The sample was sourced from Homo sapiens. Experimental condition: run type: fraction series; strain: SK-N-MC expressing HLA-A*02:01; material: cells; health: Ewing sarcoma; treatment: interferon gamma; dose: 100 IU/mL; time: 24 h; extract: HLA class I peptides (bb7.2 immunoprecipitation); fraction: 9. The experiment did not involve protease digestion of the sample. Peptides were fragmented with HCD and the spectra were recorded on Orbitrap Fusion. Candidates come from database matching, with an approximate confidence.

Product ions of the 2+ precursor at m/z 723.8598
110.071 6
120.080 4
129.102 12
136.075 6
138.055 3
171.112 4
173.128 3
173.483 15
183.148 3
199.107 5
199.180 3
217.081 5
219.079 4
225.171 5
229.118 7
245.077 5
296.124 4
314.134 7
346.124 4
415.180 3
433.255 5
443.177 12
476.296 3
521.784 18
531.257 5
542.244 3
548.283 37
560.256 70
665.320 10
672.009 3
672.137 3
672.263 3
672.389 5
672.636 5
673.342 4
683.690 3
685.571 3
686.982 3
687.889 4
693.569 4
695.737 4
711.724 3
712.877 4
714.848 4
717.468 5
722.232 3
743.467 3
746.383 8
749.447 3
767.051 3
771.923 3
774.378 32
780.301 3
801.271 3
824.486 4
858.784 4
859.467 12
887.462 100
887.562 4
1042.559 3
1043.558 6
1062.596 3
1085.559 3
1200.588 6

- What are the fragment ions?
  560.256 [y5] | 673.342 [y6] | 433.255 [b3] | 548.283 [b4] | 774.378 [b6] | 887.462 [b7] | 1085.559 [b9] | 1200.588 [b10] | 665.320 [b11²⁺] | 229.118 [y2-H2O] | 542.244 [y5-H2O] | 531.257 [b4-NH3] | 746.383 [a6] | 859.467 [a7] | 714.848 [parent-H2O²⁺] | 171.112 [internal-PT-CO] | 199.107 [internal-PT] | 217.081 [internal-TD] | 245.077 [internal-DE] | 296.124 [internal-PTD-H2O] | 314.134 [internal-PTD] | 346.124 [internal-TDE] | 443.177 [internal-PTDE] | 136.075 [Imm-Y]

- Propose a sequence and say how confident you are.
  1) RIYDPEIPTDEV | confident, 99%